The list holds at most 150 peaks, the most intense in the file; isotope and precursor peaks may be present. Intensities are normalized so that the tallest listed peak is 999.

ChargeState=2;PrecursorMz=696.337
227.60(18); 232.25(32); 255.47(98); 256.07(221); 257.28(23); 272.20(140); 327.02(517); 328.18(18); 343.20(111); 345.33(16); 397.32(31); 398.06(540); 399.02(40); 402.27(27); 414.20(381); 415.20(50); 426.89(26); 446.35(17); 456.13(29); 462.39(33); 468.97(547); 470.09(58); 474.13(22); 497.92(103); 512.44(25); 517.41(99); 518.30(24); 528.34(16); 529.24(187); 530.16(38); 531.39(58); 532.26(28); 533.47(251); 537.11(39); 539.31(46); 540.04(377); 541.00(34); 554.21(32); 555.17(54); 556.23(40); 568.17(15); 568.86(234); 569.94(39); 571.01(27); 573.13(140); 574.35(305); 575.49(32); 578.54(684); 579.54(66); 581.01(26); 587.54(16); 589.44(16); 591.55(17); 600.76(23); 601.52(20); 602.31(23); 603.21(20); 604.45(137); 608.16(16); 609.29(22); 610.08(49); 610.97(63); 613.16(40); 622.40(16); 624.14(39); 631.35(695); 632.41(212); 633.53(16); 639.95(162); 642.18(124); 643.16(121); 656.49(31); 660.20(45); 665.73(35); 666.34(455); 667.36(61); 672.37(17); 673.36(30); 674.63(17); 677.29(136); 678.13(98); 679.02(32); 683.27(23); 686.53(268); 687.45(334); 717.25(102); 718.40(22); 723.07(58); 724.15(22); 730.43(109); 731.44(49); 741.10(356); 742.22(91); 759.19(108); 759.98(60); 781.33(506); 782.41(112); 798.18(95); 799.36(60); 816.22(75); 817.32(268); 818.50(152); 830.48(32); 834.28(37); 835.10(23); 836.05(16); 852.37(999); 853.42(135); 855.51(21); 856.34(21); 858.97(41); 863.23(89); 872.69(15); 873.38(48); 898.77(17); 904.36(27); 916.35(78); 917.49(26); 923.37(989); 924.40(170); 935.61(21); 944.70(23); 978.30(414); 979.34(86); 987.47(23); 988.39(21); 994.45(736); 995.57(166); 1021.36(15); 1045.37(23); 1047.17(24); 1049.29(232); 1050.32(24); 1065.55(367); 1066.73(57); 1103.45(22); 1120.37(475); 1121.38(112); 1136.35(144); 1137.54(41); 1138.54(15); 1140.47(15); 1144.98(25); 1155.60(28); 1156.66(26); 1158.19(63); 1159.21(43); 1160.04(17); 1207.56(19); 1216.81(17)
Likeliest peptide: (ac)-AAAAAAAADHDAAPR [0.99]
Modifications: acetylation on the N-terminus; Calculated monoisotopic mass: 1390.6589 Da; Observed mass: 1390.659 Da; Order not fixed by the main ion series: P14-R15
Ion assignments: b3 = 256.07, y2 = 272.20, b4 = 327.02, y3 = 343.20, b5 = 398.06, b5 isotope = 399.02, y4 = 414.20, y4 isotope = 415.20, b6 = 468.97, b6 isotope = 470.09, y10 2+ = 497.92, y5 = 529.24, y5 isotope = 530.16, y11 2+ = 533.47, b7 = 540.04, b7 isotope = 541.00, y12 2+ = 568.86, y13 2+ = 604.45, y14 2+ = 639.95, y6 = 666.34, y6 isotope = 667.36, prec-H2O 2+ = 687.45, y7 = 781.33, y7 isotope = 782.41, y8-H2O = 834.28, y8-H2O isotope = 835.10, y8 = 852.37, y8 isotope = 853.42, b10 = 863.23, y9 = 923.37, y9 isotope = 924.40, b11 = 978.30, b11 isotope = 979.34, y10 = 994.45, y10 isotope = 995.57, b12 = 1049.29, b12 isotope = 1050.32, y11 = 1065.55, y11 isotope = 1066.73, b13 = 1120.37, b13 isotope = 1121.38, y12 = 1136.35, y12 isotope = 1137.54

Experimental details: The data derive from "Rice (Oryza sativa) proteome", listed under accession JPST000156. The analysed material came from Oryza sativa. Conditions of this sample: material: undifferentiated cultured cells; extract: tryptic digest; fraction: SCX fraction 1. Protease for the digest: trypsin. The instrument was LTQ Orbitrap. Fragments were measured at unit resolution, so match them within 0.5 m/z.